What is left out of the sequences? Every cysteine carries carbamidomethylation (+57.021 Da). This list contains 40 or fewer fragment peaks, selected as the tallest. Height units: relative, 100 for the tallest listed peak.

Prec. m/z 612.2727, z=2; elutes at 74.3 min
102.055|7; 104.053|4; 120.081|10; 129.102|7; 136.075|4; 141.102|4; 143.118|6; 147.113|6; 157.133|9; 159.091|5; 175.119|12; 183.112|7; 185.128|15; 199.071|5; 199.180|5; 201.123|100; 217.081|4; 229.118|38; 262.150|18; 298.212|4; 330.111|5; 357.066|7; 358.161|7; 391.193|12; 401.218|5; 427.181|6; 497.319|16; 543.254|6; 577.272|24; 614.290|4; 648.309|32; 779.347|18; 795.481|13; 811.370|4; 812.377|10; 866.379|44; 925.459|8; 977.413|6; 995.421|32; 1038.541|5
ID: DLESMAWESR (confidence 0.99)
Chemical formula: C51H78N14O19S | Calculated monoisotopic mass: 1222.5288 Da | Mass error: +1.6 ppm | Share of listed intensity explained: 70% | Bonds covered: 8 of 9 | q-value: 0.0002
Ions assigned:
102.055|7 <E immonium>; 104.053|4 <M immonium>; 120.081|10 <?>; 129.102|7 <?>; 136.075|4 <?>; 141.102|4 <?>; 143.118|6 <?>; 147.113|6 <?>; 157.133|9 <?>; 159.091|5 <W immonium>; 175.119|12 <y1>; 183.112|7 <?>; 185.128|15 <?>; 199.071|5 <internal ES-H2O>; 199.180|5 <?>; 201.123|100 <a2>; 217.081|4 <internal ES>; 229.118|38 <b2>; 262.150|18 <y2>; 298.212|4 <?>; 330.111|5 <?>; 357.066|7 <?>; 358.161|7 <b3>; 391.193|12 <y3>; 401.218|5 <?>; 427.181|6 <b4-H2O>; 497.319|16 <?>; 543.254|6 <?>; 577.272|24 <y4>; 614.290|4 <?>; 648.309|32 <y5>; 779.347|18 <y6>; 795.481|13 <?>; 811.370|4 <?>; 812.377|10 <?>; 866.379|44 <y7>; 925.459|8 <?>; 977.413|6 <y8-H2O>; 995.421|32 <y8>; 1038.541|5 <?>

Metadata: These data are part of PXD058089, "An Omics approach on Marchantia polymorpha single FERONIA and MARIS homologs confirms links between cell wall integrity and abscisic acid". Sample species: Marchantia polymorpha. Experimental condition: run type: fraction series; material: thallus with rhizoids; pooled conditions: Tak-1, Tak-2, Mpfer-1, Mpmri-1; extract: strong cation exchange fractionation; fraction: SCX fraction 6. The proteins underwent trypsin digestion. Data were collected with HCD fragmentation on Q Exactive Plus.